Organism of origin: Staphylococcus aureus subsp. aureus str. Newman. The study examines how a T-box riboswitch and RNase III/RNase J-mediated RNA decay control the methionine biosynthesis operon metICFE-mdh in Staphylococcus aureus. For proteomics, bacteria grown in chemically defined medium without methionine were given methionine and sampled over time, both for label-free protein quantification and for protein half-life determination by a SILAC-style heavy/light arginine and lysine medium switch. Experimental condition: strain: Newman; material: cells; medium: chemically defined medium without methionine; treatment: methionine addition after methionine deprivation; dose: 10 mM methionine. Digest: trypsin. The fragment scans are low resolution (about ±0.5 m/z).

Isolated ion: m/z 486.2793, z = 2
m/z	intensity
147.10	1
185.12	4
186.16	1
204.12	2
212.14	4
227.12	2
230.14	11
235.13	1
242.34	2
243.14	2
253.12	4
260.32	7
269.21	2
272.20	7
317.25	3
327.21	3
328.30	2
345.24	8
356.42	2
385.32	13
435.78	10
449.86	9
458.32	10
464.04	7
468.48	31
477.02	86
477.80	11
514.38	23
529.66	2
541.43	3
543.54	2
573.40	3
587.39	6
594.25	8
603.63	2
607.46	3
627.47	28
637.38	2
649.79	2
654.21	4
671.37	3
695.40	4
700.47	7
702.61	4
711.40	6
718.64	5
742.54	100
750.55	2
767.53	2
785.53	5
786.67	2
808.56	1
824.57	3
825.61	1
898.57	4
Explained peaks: 272.20 -> y2, 385.32 -> y3, 514.38 -> y4, 627.47 -> y5, 742.54 -> y6, 435.78 -> y7²⁺, 230.14 -> b2, 345.24 -> b3, 458.32 -> b4, 587.39 -> b5, 700.47 -> b6, 212.14 -> b2-H2O, 327.21 -> b3-H2O, 317.25 -> a3, 477.02 -> precursor-H2O²⁺
Proposed sequence: TKDIEIPR (confidence 99%)
Error: -0.7 ppm
Bonds covered: 6 of 7
Source protein: Ribosome maturation factor RimP (rimP, A6QGG5)
Location: 136-143
Protein's organism: Staphylococcus aureus
Observed mass: 970.544 Da
Order not shown by the fragments: P7-R8